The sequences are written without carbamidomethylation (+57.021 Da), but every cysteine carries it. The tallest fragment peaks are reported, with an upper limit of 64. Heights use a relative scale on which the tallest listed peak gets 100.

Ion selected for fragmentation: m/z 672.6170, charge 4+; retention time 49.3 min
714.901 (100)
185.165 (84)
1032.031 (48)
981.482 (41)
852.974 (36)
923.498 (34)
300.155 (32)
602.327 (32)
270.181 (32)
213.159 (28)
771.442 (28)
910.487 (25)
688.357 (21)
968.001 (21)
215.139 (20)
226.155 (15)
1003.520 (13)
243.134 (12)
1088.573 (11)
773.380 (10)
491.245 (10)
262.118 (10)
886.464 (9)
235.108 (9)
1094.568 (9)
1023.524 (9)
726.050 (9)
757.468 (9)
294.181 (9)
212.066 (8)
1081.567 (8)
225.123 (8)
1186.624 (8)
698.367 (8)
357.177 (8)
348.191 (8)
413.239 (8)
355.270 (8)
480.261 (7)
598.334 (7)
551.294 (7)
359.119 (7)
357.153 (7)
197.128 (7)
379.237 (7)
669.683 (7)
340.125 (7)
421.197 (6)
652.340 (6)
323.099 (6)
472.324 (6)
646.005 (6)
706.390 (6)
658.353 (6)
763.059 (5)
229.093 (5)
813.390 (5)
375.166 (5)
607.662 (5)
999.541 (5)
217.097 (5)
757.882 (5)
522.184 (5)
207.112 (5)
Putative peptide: VIGLELGADDYLPKPFSDRELLAR (99%)
PTMs: none
Theoretical neutral mass: 2686.4330 Da
Matched intensity: 69%
Cleavages seen: 13 of 23
Observed mass: 2686.439 Da
Order taken from the database: V1-I2, L4-E5, P13-K14, P15-D18, R19-E20, L21-R24
Matched peaks:
185.17 a2
207.11 FS-28 internal
213.16 b2
215.14 LE-28 internal
217.10 FS-18 internal
225.12 LE-18 internal
226.16 PK internal
235.11 FS internal
243.13 LE internal
270.18 b3
300.16 GLE internal
357.18 LGAD internal
359.12 GADD internal
379.24 y6^2+
413.24 IGLE internal
472.32 y4
602.33 y10^2+
688.36 y18^3+
706.39 y12-17^2+
714.90 y12^2+
726.05 y19^3+
757.47 y6
771.44 y13^2+
852.97 y14^2+
910.49 y15^2+
968.00 y16^2+
1003.52 y17^2+
1023.52 y18-17^2+
1032.03 y18^2+
1088.57 y19^2+
1186.62 y10-17

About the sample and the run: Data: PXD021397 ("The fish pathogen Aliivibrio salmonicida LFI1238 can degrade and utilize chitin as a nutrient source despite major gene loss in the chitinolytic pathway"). The sample was sourced from Aliivibrio salmonicida LFI1238. Experimental condition: strain: LFI1238; medium: minimal medium with 1% beta-chitin as sole carbon source; time: mid-exponential phase. Proteolysis: trypsin. Instrument: Q Exactive; fragmentation: HCD.